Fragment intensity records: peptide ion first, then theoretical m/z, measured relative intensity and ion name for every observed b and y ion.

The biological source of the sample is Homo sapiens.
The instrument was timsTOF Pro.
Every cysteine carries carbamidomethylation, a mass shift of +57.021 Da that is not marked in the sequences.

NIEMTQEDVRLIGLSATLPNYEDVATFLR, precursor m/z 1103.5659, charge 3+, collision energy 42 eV
- 357.177;73 (b3)
- 488.217;73 (b4)
- 589.265;46 (b5)
- 662.830;88 (y11++)
- 706.425;69 (y6)
- 717.324;63 (b6)
- 719.372;49 (y12++)
- 806.922;33 (b14++)
- 821.452;32 (y7)
- 936.480;56 (b17++)
- 950.494;100 (y8)
- 990.525;58 (y18++)
- 1041.549;69 (b19++)
- 1098.570;77 (b20++)
- 1232.166;84 (y22++)
- 1324.653;75 (y11)
- 1442.731;19 (b12)
- 1499.752;33 (b13)
- 1538.785;45 (y13)

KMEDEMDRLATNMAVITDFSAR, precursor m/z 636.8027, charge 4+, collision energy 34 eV
- 333.188;46 (y3)
- 480.257;100 (y4)
- 595.283;58 (y5)
- 610.276;55 (b10++)
- 633.255;46 (b5)
- 696.331;89 (y6)
- 717.821;47 (b12++)
- 783.341;72 (b13++)
- 809.415;58 (y7)
- 818.860;31 (b14++)
- 868.394;6 (b15++)
- 879.322;47 (b7)
- 908.484;20 (y8)
- 979.521;23 (y9)

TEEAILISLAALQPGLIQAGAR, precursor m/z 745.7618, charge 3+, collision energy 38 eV
- 374.215;100 (y4)
- 431.177;90 (b4)
- 441.761;91 (y9++)
- 615.357;100 (y6)
- 657.345;32 (b6)
- 882.516;81 (y9)
- 1010.574;72 (y10)
- 1194.695;78 (y12)

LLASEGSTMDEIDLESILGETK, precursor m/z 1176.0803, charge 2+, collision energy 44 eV
- 385.245;54 (b4)
- 434.225;70 (y4)
- 514.287;51 (b5)
- 547.309;63 (y5)
- 571.309;68 (b6)
- 660.393;100 (y6)
- 759.388;51 (b8)
- 876.467;62 (y8)
- 1104.578;58 (y10)
- 1217.662;9 (y11)
- 1247.582;53 (b12)
- 1461.732;44 (y13)

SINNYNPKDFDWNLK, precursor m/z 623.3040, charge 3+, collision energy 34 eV
- 260.197;98 (y2)
- 374.240;48 (y3)
- 560.319;46 (y4)
- 581.798;98 (y9++)
- 638.820;59 (y10++)
- 654.796;76 (b11++)
- 675.346;60 (y5)
- 777.373;85 (y12++)
- 803.368;99 (b7)
- 822.414;100 (y6)
- 834.394;83 (y13++)
- 937.441;43 (y7)
- 1046.490;61 (b9)
- 1162.589;26 (y9)

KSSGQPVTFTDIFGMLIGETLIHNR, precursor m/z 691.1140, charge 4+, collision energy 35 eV
- 377.222;96 (y6++)
- 488.246;58 (b5)
- 526.796;92 (y9++)
- 539.305;48 (y4)
- 583.338;56 (y10++)
- 648.858;68 (y11++)
- 652.389;39 (y5)
- 677.369;79 (y12++)
- 684.367;56 (b7)
- 750.903;60 (y13++)
- 753.437;31 (y6)
- 785.415;44 (b8)
- 882.479;43 (y7)
- 939.501;51 (y8)
- 940.485;53 (b18++)
- 1039.541;100 (y18++)
- 1052.585;56 (y9)
- 1148.558;81 (b11)

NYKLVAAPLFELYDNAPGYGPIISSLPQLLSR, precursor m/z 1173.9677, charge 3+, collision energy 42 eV
- 262.151;89 (y2)
- 375.235;100 (y3)
- 429.248;89 (b8++)
- 488.319;22 (y4)
- 618.361;62 (b5)
- 680.387;72 (b12++)
- 689.398;42 (b6)
- 713.430;68 (y6)
- 760.435;32 (b7)
- 826.515;52 (y7)
- 849.483;56 (y16++)
- 876.454;66 (b15++)
- 885.001;58 (y17++)
- 911.972;69 (b16++)
- 913.547;39 (y8)
- 942.023;65 (y18++)
- 1000.579;53 (y9)
- 1099.052;81 (b20++)
- 1113.663;18 (y10)
- 1117.641;43 (b10)
- 1323.799;34 (y12)
- 1380.821;50 (y13)
- 1404.236;43 (b26++)

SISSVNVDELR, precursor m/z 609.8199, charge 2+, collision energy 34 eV
- 288.203;100 (y2)
- 417.246;27 (y3)
- 532.273;79 (y4)
- 631.341;36 (y5)
- 745.384;81 (y6)
- 844.452;78 (y7)
- 931.484;40 (y8)
- 1018.516;46 (y9)

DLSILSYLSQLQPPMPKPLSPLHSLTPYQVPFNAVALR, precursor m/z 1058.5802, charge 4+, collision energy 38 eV
- 316.150;41 (b3)
- 429.234;42 (b4)
- 458.309;53 (y4)
- 493.793;70 (y9++)
- 542.318;49 (b5)
- 629.350;50 (b6)
- 643.389;68 (y6)
- 687.880;56 (y12++)
- 792.414;68 (b7)
- 887.510;46 (y8)
- 905.498;100 (b8)
- 906.991;39 (y16++)
- 1112.118;85 (y20++)
- 1114.637;26 (y10)
- 1120.589;16 (b10)
- 1210.169;62 (b22++)
- 1233.672;33 (b11)
- 1277.700;49 (y11)
- 1361.731;37 (b12)

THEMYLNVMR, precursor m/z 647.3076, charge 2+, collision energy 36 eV
- 306.159;76 (y2)
- 368.156;100 (b3)
- 519.271;62 (y4)
- 632.355;54 (y5)
- 795.418;35 (y6)
- 926.459;80 (y7)
- 1055.501;45 (y8)